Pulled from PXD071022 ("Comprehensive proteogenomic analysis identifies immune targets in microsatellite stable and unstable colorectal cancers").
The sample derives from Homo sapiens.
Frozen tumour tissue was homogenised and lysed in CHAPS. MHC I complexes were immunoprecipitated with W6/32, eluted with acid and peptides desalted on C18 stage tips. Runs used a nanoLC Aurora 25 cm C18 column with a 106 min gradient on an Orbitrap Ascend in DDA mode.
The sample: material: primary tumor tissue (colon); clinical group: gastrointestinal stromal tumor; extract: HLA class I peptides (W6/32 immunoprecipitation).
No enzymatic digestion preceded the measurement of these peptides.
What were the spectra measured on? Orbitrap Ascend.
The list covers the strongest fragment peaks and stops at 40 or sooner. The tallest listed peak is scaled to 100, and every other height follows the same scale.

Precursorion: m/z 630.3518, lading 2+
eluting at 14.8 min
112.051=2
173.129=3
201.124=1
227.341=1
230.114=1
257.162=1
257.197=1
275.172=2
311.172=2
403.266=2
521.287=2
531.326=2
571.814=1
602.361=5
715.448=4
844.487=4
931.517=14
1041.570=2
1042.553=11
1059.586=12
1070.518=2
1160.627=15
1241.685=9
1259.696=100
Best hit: VTQSEIAQKQK (prob. 99%)
PTMs: none | Formula: C53H94N16O19 | Cleavages seen: 9 of 10 | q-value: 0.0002 | Taxon: Homo sapiens | Neutral mass: 1258.689 Da
Fragment assignments: 1259.696 (precursor), 1160.627 (y(10)), 931.517 (y(8)), 1059.586 (y(9)), 1042.553 (y(9)-NH3), 602.361 (y(5)), 715.448 (y(6)), 844.487 (y(7)), 173.129 (a(2)), 1041.570 (y(9)-H2O), 521.287 (y(9)-H2O++), 403.266 (y(3)), 275.172 (y(2)), 531.326 (y(4)), 311.172 (b(3)-H2O), 257.162 (y(2)-H2O), 230.114 (internal TQ), 571.814 (y(10)-H2O++), 201.124 (b(2))